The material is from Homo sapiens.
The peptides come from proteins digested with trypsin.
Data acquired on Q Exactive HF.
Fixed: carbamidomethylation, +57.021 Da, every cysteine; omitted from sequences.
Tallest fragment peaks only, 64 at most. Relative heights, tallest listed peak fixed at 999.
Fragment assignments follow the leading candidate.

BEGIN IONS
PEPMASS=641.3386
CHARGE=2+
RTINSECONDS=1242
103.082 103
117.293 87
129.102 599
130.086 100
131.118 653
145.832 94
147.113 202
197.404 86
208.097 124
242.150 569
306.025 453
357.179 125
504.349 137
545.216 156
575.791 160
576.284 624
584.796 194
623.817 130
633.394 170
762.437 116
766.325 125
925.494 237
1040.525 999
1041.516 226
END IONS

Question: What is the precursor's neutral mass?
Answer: 1280.663 Da, obtained as 2 × (m/z − 1.00728).

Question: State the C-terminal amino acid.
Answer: Lysine, symbol K.

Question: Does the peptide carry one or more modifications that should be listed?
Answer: No.

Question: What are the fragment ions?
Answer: 147.113 -> y1 | 504.349 -> y4 | 633.394 -> y5 | 762.437 -> y6 | 925.494 -> y7 | 1040.525 -> y8 | 584.796 -> y9++ | 242.150 -> b2 | 357.179 -> b3 | 129.102 -> y1-H2O | 130.086 -> y1-NH3 | 575.791 -> y9-H2O++ | 576.284 -> y9-NH3++

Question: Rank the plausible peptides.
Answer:
1. LQDYEEKTKK (99%)

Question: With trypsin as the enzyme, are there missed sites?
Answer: Yes, 2: after K7 and K9.

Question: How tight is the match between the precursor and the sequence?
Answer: From the calculated m/z, 641.3379, an error of +1.1 ppm follows.